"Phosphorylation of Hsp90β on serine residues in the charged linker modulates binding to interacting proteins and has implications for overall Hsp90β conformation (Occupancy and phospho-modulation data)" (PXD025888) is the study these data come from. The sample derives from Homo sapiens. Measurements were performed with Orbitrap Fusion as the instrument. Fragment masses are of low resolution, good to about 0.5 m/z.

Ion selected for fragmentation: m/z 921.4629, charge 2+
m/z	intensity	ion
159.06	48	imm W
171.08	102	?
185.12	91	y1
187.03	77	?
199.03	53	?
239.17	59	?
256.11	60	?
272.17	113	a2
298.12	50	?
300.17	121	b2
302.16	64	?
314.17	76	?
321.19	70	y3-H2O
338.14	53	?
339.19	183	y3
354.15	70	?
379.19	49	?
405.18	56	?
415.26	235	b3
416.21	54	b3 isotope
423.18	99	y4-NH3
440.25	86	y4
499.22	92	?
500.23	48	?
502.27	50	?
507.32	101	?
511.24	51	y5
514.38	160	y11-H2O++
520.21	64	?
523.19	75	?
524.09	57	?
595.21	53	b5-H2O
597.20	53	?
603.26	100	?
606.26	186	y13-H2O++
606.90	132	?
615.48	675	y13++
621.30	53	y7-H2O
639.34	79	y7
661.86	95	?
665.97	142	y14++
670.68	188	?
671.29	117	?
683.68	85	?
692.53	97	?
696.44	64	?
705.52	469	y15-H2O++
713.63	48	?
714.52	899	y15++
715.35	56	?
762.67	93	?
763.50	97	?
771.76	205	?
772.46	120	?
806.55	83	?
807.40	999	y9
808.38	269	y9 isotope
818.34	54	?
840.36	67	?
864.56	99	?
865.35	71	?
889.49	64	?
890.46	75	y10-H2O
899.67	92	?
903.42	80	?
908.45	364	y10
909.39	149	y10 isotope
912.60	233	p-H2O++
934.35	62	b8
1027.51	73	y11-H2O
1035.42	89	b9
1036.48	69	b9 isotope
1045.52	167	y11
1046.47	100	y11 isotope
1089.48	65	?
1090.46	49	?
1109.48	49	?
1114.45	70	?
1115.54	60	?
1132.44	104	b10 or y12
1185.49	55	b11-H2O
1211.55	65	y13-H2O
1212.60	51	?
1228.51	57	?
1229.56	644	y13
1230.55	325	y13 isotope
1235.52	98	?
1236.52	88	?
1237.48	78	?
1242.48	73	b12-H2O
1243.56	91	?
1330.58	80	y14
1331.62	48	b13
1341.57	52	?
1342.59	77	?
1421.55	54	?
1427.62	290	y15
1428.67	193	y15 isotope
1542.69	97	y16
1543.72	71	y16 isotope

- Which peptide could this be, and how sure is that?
  IWDPTPSHTPAGAATPGR(+10) - near certain

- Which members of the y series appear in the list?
  y1, y3, y4, y5, y7, y9, y10, y11, y13, y14, y15 and y16.